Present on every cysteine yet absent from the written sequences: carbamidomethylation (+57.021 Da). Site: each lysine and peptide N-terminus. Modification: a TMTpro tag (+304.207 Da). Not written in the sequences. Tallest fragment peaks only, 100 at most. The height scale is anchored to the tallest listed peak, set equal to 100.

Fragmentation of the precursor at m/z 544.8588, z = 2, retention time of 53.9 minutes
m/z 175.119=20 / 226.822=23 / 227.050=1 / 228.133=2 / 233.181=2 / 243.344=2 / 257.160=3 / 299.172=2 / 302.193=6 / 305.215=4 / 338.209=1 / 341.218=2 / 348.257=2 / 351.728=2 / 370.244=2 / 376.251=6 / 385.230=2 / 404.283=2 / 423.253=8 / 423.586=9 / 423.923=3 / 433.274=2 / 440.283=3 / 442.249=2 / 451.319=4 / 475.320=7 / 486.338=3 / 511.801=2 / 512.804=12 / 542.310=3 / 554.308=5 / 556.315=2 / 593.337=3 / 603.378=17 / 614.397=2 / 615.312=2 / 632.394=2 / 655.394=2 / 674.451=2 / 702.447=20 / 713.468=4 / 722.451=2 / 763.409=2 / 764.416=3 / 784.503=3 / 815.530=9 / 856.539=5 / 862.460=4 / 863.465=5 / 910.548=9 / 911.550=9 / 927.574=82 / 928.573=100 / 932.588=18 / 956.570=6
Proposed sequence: AVQVIVR (0.99)
Molecular formula: C43[13C]7H90N12[15N]2O12
Calculated mass: 1087.7038 Da
Precursor error: -0.7 ppm
Intensity explained: 23%
Precursor neutral mass: 1087.703 Da
Order not shown by the fragments: none
Fragment matches:
175.119 → y1
257.160 → y2-NH3
305.215 → whole tag
341.218 → int QVI
348.257 → a1
370.244 → y3-NH3
376.251 → b1
440.283 → int VQVI
475.320 → b2
486.338 → y4
603.378 → b3
614.397 → y5
674.451 → a4
702.447 → b4
713.468 → y6
815.530 → b5

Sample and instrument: Cleaved with trypsin. Source instrument: Orbitrap Fusion Lumos.